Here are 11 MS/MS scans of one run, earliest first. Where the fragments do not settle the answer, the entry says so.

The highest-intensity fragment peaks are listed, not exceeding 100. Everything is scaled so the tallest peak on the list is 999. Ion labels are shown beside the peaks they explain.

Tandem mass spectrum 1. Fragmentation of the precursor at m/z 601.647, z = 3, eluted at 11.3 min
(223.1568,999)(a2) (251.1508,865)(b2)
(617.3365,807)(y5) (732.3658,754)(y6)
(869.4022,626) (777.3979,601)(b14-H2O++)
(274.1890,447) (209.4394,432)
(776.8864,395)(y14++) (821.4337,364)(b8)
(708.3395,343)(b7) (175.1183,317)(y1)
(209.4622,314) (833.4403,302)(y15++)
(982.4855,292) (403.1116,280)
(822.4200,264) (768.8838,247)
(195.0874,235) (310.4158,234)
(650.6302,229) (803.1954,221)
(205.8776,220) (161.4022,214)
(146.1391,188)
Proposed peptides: {"HLGGSQQLLHN[Deamidated]KQEGR": "very likely"}
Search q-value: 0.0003

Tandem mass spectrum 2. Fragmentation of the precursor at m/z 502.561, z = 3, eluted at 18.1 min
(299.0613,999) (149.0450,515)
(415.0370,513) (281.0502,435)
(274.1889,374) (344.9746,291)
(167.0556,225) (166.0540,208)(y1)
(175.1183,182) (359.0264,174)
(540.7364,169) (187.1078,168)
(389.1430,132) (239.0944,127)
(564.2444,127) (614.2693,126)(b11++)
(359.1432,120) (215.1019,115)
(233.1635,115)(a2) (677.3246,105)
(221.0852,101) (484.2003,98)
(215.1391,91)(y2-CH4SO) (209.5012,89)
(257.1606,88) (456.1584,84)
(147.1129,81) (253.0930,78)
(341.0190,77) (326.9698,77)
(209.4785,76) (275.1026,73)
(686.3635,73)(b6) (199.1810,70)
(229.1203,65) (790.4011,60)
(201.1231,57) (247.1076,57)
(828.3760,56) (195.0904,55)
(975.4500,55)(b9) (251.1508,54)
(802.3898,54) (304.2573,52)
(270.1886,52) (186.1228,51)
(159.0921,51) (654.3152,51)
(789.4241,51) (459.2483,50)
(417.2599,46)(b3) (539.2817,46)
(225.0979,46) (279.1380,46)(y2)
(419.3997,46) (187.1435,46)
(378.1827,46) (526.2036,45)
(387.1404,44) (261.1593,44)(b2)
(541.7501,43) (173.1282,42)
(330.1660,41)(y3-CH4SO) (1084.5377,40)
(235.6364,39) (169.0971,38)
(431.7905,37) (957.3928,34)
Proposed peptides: {"FLRPGDDSSHDLM[Oxidation]": "likely"}

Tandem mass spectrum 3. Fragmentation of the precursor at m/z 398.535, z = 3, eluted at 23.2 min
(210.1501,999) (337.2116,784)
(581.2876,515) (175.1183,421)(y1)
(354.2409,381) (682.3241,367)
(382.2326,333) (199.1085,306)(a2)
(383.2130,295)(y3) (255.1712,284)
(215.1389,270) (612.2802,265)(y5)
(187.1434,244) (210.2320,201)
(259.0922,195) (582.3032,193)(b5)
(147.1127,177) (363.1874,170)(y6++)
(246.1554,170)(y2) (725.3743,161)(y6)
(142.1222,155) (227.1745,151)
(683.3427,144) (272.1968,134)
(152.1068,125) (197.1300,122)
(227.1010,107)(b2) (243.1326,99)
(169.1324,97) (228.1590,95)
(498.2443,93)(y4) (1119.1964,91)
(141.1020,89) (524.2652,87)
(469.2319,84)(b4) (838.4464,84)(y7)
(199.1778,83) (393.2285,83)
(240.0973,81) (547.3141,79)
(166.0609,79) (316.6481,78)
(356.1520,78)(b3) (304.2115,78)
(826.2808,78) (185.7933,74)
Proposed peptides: {"PEELLNDHAR": "near certain"}
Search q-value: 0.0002

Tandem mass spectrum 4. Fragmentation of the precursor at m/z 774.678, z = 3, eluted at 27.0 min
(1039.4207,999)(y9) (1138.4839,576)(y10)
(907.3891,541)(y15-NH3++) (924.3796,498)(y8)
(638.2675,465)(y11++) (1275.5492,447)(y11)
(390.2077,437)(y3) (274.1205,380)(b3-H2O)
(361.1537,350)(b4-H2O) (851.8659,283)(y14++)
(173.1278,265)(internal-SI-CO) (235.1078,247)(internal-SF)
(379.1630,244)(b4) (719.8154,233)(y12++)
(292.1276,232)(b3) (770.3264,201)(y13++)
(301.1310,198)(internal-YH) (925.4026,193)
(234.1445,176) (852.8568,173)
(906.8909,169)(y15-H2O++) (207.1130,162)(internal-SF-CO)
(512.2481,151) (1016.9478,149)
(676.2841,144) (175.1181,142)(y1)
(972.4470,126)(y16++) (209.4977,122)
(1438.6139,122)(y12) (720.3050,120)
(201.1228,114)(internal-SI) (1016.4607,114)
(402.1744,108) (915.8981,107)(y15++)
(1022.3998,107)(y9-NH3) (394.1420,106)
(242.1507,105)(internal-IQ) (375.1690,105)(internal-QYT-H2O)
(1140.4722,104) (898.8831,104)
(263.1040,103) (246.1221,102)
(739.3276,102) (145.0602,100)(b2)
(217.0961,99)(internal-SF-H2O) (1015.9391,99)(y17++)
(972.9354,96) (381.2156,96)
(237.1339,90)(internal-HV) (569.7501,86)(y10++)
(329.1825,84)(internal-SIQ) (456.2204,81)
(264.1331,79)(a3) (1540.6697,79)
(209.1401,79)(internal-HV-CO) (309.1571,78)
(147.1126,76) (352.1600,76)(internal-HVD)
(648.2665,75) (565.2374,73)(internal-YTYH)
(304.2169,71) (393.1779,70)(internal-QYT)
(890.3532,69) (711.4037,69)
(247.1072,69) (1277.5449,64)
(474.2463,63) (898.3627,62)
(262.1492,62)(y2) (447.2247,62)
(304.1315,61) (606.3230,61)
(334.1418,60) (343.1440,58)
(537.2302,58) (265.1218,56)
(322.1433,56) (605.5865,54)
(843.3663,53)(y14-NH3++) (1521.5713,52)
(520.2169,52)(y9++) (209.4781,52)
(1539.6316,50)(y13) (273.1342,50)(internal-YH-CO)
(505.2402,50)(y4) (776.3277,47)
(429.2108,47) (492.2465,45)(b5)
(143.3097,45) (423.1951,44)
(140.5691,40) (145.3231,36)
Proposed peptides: {"GSFSIQYTYHVDAND[Dehydrated]HDQSR": "likely", "GSFSIQYTYHVDANDHD[Dehydrated]QSR": "long shot"}
The fragments leave the site open.

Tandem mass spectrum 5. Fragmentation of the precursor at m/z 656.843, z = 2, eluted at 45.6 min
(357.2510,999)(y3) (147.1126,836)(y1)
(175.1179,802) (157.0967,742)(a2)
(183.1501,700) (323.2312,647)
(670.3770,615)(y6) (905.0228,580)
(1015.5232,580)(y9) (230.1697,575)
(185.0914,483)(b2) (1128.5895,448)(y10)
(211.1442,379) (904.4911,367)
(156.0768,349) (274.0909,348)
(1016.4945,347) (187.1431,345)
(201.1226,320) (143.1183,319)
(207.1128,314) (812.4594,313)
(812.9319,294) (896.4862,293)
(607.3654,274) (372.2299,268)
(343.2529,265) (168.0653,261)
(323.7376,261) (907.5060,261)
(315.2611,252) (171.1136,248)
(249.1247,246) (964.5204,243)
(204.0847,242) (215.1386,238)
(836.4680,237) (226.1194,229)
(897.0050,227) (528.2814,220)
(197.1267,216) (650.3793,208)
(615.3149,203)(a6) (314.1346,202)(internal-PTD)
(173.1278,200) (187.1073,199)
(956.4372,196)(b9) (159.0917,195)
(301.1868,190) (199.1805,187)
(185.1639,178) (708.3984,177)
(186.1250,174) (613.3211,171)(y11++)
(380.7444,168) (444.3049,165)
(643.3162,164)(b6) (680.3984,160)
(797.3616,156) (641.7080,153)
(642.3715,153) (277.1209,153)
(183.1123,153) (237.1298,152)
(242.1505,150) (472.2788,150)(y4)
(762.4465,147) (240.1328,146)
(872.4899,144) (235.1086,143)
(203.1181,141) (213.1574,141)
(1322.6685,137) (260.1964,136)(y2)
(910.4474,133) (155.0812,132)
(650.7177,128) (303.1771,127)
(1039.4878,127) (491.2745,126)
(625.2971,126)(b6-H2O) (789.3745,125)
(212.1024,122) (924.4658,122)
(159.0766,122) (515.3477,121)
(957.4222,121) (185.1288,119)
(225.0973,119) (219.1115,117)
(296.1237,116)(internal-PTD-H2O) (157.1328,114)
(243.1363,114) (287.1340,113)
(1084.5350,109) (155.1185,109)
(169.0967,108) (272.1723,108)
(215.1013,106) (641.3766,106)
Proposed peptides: {"SPIDT[Dehydrated]FPTDPIK": "toss-up", "SPID[Dehydrated]TFPTDPIK": "toss-up"}
The fragments leave the site open.

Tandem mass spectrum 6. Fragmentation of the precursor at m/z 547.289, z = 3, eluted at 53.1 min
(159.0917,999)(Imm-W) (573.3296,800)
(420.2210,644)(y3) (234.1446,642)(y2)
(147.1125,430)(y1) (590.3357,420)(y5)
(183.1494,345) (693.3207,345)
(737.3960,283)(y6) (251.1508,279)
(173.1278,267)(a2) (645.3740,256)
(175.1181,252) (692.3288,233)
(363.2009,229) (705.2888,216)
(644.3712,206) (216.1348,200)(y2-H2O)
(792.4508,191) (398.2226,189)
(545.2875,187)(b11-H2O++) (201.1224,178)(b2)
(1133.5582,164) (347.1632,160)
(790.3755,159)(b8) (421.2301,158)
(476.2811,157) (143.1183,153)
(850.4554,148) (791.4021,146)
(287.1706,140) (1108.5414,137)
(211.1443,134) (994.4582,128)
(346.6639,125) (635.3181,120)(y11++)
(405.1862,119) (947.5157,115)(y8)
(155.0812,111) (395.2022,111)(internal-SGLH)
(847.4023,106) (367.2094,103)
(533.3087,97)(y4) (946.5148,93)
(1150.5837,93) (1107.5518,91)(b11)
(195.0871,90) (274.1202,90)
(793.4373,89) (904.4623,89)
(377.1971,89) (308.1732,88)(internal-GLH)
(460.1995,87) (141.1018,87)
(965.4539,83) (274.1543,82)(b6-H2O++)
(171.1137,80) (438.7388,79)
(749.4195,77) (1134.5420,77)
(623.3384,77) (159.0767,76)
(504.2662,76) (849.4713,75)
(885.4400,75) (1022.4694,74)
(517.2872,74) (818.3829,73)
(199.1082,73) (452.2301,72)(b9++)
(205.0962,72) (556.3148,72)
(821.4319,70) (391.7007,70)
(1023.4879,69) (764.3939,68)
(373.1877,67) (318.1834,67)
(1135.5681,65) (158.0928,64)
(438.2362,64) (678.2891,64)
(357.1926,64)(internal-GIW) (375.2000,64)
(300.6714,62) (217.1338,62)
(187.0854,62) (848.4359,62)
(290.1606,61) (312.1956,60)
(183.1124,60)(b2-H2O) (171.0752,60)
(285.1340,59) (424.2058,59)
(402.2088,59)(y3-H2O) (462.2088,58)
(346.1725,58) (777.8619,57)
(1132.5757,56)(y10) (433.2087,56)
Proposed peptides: {"LSGLHGQD[Dehydrated]LFGIWSK": "likely"}

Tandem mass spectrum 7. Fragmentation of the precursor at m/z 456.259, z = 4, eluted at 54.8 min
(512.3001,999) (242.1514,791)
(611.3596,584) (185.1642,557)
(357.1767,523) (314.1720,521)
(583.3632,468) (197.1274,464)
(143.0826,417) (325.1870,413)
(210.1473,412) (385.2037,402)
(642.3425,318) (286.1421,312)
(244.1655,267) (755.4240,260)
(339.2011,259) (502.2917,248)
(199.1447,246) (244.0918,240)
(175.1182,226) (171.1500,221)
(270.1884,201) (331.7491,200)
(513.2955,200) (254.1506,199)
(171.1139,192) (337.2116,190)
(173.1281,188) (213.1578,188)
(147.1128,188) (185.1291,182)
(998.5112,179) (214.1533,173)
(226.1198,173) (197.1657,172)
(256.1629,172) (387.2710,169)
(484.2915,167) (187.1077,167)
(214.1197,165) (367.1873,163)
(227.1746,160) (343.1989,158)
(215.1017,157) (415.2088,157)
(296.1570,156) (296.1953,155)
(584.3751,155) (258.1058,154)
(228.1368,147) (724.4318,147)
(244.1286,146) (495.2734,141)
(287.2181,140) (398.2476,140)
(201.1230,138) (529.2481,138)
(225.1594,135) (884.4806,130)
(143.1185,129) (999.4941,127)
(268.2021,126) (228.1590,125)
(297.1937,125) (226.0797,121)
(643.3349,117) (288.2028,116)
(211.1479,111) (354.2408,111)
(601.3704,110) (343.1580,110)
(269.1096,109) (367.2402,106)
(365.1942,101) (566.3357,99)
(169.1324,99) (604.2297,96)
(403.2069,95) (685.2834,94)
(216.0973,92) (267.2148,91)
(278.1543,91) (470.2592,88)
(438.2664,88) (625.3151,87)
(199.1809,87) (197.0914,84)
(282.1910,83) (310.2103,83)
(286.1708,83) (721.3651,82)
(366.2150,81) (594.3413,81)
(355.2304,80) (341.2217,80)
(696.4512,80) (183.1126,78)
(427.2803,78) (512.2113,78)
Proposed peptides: unassigned

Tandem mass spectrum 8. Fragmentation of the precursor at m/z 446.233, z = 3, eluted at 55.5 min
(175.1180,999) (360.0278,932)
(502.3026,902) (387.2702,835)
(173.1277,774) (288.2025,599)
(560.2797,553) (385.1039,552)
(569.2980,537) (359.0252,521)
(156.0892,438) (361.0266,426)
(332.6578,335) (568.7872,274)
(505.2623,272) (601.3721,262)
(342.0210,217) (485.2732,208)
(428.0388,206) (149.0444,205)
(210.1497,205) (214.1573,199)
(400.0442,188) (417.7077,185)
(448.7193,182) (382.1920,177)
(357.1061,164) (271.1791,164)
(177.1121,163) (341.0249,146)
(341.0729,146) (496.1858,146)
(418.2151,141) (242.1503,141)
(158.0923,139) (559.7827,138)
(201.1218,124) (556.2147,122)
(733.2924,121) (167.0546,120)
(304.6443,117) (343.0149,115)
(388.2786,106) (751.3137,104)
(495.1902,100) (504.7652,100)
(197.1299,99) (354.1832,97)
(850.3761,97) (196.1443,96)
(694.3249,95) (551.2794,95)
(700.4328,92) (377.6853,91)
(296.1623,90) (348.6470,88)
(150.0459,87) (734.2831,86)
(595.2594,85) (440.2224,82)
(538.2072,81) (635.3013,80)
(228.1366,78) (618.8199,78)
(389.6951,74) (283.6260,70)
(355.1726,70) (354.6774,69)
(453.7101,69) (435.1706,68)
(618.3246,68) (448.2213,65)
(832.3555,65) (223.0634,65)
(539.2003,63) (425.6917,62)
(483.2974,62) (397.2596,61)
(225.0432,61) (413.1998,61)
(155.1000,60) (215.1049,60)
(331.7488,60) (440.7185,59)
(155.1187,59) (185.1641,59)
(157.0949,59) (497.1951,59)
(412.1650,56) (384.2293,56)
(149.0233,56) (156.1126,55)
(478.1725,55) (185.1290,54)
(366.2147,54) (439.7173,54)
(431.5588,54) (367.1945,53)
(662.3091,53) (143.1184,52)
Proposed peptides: no reliable match

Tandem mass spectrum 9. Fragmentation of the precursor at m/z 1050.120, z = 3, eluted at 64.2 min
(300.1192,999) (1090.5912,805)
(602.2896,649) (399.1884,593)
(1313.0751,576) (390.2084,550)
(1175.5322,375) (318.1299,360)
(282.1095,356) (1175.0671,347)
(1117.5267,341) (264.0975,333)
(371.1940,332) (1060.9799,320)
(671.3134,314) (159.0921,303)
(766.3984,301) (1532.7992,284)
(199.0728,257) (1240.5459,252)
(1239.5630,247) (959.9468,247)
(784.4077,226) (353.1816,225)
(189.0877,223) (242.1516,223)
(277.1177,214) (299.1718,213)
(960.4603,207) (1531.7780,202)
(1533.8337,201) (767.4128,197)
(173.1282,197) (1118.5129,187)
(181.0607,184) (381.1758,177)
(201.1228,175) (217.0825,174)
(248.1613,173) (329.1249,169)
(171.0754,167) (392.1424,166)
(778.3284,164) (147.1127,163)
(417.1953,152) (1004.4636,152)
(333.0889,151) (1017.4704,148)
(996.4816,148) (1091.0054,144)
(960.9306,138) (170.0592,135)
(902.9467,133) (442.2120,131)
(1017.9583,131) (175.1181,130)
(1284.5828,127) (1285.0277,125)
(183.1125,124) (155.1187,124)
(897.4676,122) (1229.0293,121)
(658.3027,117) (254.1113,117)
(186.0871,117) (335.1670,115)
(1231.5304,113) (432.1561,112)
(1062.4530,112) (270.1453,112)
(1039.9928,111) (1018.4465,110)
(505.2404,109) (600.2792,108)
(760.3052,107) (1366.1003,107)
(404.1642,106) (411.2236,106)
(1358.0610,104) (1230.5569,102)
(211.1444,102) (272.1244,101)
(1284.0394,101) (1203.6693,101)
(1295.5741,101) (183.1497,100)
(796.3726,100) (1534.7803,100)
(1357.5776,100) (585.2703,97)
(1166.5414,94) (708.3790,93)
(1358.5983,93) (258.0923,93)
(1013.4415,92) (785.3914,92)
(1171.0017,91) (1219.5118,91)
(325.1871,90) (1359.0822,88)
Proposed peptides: unknown

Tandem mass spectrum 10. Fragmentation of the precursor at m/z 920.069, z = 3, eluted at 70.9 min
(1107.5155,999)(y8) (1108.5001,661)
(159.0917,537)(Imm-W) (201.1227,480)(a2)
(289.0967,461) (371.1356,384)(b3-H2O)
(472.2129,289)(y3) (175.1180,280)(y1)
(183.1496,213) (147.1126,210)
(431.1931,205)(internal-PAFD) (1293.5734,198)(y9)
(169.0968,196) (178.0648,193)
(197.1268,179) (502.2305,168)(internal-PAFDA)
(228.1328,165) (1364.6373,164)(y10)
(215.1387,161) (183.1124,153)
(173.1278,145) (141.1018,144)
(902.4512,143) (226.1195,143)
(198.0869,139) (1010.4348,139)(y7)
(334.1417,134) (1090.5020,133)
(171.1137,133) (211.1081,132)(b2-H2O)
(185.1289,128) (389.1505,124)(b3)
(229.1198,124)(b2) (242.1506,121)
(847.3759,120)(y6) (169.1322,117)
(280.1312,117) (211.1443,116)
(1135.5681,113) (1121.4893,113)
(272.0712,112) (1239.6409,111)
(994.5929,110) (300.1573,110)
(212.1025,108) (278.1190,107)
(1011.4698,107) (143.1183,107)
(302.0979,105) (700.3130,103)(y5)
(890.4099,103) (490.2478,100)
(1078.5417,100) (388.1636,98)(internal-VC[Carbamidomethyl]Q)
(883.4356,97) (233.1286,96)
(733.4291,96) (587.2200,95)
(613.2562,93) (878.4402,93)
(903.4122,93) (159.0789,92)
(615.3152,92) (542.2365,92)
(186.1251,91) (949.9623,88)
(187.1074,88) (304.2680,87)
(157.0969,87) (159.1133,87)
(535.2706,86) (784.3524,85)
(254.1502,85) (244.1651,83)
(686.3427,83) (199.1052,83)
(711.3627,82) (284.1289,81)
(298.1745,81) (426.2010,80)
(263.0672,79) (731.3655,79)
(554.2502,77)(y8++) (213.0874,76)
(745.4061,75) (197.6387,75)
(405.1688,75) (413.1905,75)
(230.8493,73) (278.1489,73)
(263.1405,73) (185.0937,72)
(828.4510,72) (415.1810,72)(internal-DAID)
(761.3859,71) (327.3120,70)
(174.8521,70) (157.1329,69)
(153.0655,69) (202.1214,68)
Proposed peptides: {"EVC[Carbamidomethyl]QPAFDAIDM[Oxidation]AWPYFLDC[Carbamidomethyl]HR isolated at M+1": "very likely"}
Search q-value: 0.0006

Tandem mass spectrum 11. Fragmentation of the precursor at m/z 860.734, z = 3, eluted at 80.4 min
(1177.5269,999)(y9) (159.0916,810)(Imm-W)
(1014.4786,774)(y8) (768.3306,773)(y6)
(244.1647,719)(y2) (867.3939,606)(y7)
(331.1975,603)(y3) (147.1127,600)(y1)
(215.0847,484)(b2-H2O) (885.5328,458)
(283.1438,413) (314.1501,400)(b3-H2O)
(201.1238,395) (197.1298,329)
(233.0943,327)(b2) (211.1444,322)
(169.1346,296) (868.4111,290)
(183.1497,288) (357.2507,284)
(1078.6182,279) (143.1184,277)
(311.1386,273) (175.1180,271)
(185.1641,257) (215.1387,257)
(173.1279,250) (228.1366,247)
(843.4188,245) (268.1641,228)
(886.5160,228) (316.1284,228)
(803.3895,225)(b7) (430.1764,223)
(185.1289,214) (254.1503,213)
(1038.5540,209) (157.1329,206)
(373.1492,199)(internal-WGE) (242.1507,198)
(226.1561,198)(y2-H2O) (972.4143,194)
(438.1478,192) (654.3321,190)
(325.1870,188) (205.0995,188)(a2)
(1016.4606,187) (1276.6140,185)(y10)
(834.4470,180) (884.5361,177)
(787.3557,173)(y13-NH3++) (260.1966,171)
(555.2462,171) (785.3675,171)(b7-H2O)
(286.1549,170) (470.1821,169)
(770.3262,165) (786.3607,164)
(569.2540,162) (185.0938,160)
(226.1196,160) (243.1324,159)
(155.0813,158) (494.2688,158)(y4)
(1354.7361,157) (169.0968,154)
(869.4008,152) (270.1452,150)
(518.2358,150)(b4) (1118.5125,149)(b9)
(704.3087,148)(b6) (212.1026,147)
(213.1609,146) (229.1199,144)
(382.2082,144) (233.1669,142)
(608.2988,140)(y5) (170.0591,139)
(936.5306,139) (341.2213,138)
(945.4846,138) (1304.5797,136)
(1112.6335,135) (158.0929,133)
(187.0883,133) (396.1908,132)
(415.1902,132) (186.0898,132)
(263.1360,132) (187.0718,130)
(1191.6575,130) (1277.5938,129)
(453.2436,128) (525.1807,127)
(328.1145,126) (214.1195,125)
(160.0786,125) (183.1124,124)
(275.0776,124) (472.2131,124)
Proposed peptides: {"MTVWGEVWENAVYFVC[Carbamidomethyl]NYSPK isolated at M+1": "very likely"}
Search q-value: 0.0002

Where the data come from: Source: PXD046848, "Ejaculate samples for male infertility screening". Source species: Homo sapiens. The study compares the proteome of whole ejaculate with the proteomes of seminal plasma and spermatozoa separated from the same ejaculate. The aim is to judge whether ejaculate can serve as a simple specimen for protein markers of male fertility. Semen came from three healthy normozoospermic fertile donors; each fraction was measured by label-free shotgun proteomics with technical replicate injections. Conditions of this sample: material: whole ejaculate; clinical group: healthy normozoospermic fertile. The sample was digested using trypsin. Instrument of acquisition: Q Exactive HF.